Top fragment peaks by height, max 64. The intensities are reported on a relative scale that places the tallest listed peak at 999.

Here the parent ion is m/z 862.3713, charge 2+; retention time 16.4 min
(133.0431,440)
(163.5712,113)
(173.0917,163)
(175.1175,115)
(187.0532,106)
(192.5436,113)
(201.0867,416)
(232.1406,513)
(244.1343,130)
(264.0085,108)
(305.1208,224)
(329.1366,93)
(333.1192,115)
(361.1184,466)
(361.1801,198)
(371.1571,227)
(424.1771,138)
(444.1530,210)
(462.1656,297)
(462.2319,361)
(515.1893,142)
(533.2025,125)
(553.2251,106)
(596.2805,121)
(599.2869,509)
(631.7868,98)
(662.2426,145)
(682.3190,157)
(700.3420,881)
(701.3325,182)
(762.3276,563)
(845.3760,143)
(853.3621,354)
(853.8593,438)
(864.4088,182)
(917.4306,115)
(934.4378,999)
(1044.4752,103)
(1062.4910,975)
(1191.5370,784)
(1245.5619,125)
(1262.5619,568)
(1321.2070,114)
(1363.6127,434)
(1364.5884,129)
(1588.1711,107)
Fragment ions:
mz,ion
175.1175,y1
232.1406,y2
361.1801,y3
462.2319,y4
599.2869,y5
700.3420,y6
934.4378,y8
1062.4910,y9
1191.5370,y10
596.2805,y10 2+
1262.5619,y11
631.7868,y11 2+
1363.6127,y12
682.3190,y12 2+
762.3276,y13 2+
201.0867,b2
361.1184,b3
462.1656,b4
533.2025,b5
662.2426,b6
845.3760,y7-H2O
1044.4752,y9-H2O
1245.5619,y11-NH3
444.1530,b4-H2O
515.1893,b5-H2O
173.0917,a2
333.1192,a3
853.3621,precursor-H2O 2+
853.8593,precursor-NH3 2+
133.0431,immonium C(cam)
What it could be:
  AEC[Carbamidomethyl]TAEQAYTHTEGR | confident, 99%
Mods: carbamidomethylation on C3
Chemical formula: C69H106N22O28S
Precursor mass error: +0.7 ppm
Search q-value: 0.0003
Source protein: Malic enzyme (PSYICH_LOCUS2611, A0A9P0CCI7)
Order taken from the database: A1-E2, A8-Y9

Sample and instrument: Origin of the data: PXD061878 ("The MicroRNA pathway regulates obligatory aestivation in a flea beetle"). Sample origin: Psylliodes chrysocephalus. The sample: material: whole body, adult females (pool of 4). The enzyme used for digestion was trypsin. Precursors were fragmented using HCD; instrument: Q Exactive.